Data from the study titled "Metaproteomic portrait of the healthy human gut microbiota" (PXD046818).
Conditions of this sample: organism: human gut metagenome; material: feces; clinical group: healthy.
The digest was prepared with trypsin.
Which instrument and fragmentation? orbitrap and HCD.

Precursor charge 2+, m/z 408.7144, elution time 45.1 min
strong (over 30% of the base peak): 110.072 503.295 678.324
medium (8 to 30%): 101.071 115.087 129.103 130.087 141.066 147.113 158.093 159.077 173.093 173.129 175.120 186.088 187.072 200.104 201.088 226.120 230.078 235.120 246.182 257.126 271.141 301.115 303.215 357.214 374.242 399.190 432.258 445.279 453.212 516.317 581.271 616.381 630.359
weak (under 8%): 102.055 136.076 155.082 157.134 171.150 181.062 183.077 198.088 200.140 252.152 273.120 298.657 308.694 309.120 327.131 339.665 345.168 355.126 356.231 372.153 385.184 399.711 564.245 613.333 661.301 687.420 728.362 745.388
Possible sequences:
- ADNAAQVK (prob. 99%)
PTMs: none
Molecular formula: C33H57N11O13
Cleavages seen: 7 of 7
Order not shown by the fragments: none
Interpreted peaks:
m/z 129.103: y1-H2O
m/z 159.077: a2
m/z 147.113: y1
m/z 187.072: b2
m/z 445.279: y4
m/z 246.182: y2
m/z 130.087: y1-NH3
m/z 516.317: y5
m/z 630.359: y6
m/z 301.115: b3
m/z 357.214: y3-NH3
m/z 374.242: y3
m/z 271.141: internal-AAQ
m/z 101.071: immonium Q
m/z 257.126: internal-NAA
m/z 356.231: y3-H2O
m/z 745.388: y7
m/z 385.184: internal-NAAQ
m/z 372.153: b4
m/z 355.126: b4-NH3
m/z 728.362: y7-NH3
m/z 613.333: y6-NH3
m/z 399.711: p-H2O 2+
m/z 273.120: a3